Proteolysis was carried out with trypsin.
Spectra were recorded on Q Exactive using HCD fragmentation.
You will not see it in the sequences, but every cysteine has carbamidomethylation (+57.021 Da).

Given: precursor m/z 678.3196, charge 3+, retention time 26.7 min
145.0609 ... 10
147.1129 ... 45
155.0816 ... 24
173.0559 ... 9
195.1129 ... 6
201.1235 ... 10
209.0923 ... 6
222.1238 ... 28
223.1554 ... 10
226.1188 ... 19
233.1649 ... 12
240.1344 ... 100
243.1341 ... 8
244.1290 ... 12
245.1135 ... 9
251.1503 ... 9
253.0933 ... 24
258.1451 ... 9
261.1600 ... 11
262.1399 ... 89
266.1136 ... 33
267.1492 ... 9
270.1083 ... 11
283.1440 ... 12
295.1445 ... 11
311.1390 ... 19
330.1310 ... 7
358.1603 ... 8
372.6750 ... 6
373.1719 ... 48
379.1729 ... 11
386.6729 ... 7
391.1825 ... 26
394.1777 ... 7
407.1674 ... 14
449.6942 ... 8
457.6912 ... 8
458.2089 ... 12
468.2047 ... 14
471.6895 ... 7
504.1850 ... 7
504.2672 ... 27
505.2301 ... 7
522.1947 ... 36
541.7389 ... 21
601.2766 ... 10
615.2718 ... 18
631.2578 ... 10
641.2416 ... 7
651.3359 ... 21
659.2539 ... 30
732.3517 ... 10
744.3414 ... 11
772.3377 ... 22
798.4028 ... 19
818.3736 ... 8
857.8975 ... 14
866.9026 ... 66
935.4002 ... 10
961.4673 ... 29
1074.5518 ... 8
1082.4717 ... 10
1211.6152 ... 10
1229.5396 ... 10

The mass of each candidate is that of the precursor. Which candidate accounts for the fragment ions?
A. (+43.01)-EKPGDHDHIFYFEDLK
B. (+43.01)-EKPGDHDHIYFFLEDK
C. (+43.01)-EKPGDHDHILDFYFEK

(+43.01)-EKPGDHDHIYFFLEDK, choice B.

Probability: 0.85
Identified fragments:
| m/z | ion |
|---|---|
| 145.0609 | a1 |
| 147.1129 | y1 |
| 155.0816 | internal PG |
| 173.0559 | b1 |
| 223.1554 | internal HI-CO |
| 233.1649 | internal FL-CO |
| 243.1341 | internal LE |
| 244.1290 | y2-H2O |
| 245.1135 | y2-NH3 |
| 251.1503 | internal HI |
| 253.0933 | internal DH |
| 261.1600 | internal FL |
| 262.1399 | y2 |
| 267.1492 | internal FF-CO |
| 270.1083 | internal PGD |
| 283.1440 | b2-H2O |
| 295.1445 | internal FF |
| 311.1390 | internal YF |
| 358.1603 | internal LED |
| 373.1719 | y3-H2O |
| 391.1825 | y3 |
| 407.1674 | internal PGDH |
| 458.2089 | internal YFF |
| 471.6895 | b8-NH3++ |
| 504.2672 | y4 |
| 505.2301 | internal FLED |
| 522.1947 | internal PGDHD |
| 651.3359 | y5 |
| 659.2539 | internal PGDHDH |
| 732.3517 | y11++ |
| 798.4028 | y6 |
| 818.3736 | y13++ |
| 857.8975 | y14-H2O++ |
| 866.9026 | y14++ |
| 935.4002 | b15-NH3++ |
| 961.4673 | y7 |
| 1074.5518 | y8 |
| 1211.6152 | y9 |